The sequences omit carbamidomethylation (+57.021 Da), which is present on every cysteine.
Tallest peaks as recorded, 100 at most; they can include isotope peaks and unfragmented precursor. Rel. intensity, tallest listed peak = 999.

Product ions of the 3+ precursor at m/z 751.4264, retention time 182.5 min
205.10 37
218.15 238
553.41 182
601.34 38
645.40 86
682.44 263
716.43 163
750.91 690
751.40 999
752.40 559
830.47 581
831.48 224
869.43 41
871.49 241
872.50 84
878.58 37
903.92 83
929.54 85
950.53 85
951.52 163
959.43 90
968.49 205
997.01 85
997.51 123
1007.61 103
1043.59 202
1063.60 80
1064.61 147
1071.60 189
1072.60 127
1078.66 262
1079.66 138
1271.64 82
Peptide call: KVVLIEPVEAMNVNASNALLK (99%)
Mods: none | Calculated monoisotopic mass: 2251.2610 Da | Bonds covered: 10 of 20 | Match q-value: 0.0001 | Organism: Pseudomonas putida | Observed mass: 2251.257 Da
Interpreted peaks: b5 (553.41); y6 (645.40); b6 (682.44); y7 (716.43); y8 (830.47); y8+i (831.48); b8 (878.58); y9 (929.54); b9 (1007.61); y10 (1043.59); b10 (1078.66); b10+i (1079.66)

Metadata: Biological source: Pseudomonas putida KT2440. Recorded for this sample: strain: PaW85 (KT2440 isogenic); material: whole cells; genotype: rluA deletion; medium: M9 glucose + casamino acids; time: mid-log phase. Peptides were generated by digestion with trypsin. Instrument: LTQ Orbitrap XL.